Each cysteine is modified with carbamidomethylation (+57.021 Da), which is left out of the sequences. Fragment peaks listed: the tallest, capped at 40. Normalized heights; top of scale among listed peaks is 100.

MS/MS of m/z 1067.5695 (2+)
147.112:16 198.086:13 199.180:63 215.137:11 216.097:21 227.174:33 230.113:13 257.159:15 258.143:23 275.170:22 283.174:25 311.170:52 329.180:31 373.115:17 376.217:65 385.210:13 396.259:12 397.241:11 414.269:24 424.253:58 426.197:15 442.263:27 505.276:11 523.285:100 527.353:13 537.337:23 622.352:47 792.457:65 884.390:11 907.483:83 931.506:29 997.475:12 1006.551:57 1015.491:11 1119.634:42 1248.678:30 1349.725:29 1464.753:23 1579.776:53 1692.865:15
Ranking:
1. LLGGTIDDTELVDGLVFTQK, probability 99%
Monoisotopic mass: 2133.1205 Da; Bond coverage: 15 of 19; Protein: T-complex protein 1 subunit delta (TRIADDRAFT_63418, B3SAB2); Residues whose order the peaks leave open: G3-T5, G14-L15
Peak labels:
- 147.112: y1
- 198.086: internal GGT-H2O
- 199.180: a2
- 215.137: internal TI
- 216.097: internal GGT
- 227.174: b2
- 230.113: internal TQ
- 257.159: y2-H2O
- 258.143: y2-NH3
- 275.170: y2
- 329.180: internal LGGT
- 376.217: y3
- 414.269: a5
- 424.253: b5-H2O
- 442.263: b5
- 505.276: y4-H2O
- 523.285: y4
- 537.337: b6-H2O
- 622.352: y5
- 792.457: y7
- 907.483: y8
- 997.475: b10-H2O
- 1006.551: y9
- 1015.491: b10
- 1119.634: y10
- 1248.678: y11
- 1349.725: y12
- 1464.753: y13
- 1579.776: y14
- 1692.865: y15

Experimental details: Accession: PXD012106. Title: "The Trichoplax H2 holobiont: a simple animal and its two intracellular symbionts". Sample organism: Trichoplax sp. H2. Metaproteomics of whole Trichoplax H2 animals hosting two intracellular bacterial symbionts. Pooled samples of 10 or 30 individuals were analysed to characterise symbiont physiology. No experimental contrast between conditions is designed. The sample: material: whole animals. The protein sample was treated with trypsin for digestion. For these measurements the instrument was Q Exactive and fragmentation was done by HCD.